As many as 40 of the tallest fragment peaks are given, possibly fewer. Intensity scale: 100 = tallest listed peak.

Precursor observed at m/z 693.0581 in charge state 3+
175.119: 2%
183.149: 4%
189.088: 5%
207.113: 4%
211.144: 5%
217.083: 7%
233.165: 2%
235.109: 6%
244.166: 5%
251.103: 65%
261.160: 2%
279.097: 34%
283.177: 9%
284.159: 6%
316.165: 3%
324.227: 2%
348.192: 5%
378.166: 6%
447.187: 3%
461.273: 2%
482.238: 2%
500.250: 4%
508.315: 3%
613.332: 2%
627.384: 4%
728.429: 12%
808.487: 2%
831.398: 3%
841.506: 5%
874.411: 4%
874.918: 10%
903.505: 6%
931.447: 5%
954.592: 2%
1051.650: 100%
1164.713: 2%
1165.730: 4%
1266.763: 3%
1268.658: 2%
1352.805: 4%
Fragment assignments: 244.166 is y2; 627.384 is y6; 728.429 is y7; 841.506 is y8; 954.592 is y9; 1051.650 is y10; 1164.713 is y11; 1352.805 is y13; 279.097 is b2; 378.166 is b3; 447.187 is b4-H2O; 251.103 is a2; 183.149 is int LP-CO; 189.088 is int ST; 207.113 is int SF-CO; 211.144 is int LP; 233.165 is int FL-CO; 235.109 is int SF; 261.160 is int FL; 283.177 is int PGK; 324.227 is int LPL; 348.192 is int SFL
Interpretation: DYVSFLSTLPLITTPGKPK
Estimated probability: 99%
Lower-ranked matches: n/a
Molecular formula: C98H157N21O28
Theoretical neutral mass: 2076.1507 Da
Mass error: +0.9 ppm
Explained intensity: 81%
Backbone bonds with an ion: 10 of 18
Protein's organism: Sordaria macrospora
Neutral mass: 2076.152 Da

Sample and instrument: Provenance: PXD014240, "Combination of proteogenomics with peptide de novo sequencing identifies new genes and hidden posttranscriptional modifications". The specimen is from Sordaria macrospora. Experimental condition: strain: R19027 (wild type); genotype: wild type; genome: PRJNA391581; material: mycelium; time: 7 days; medium: BMM liquid medium; method: trypsin digestion, pH 8. Protease for the digest: trypsin.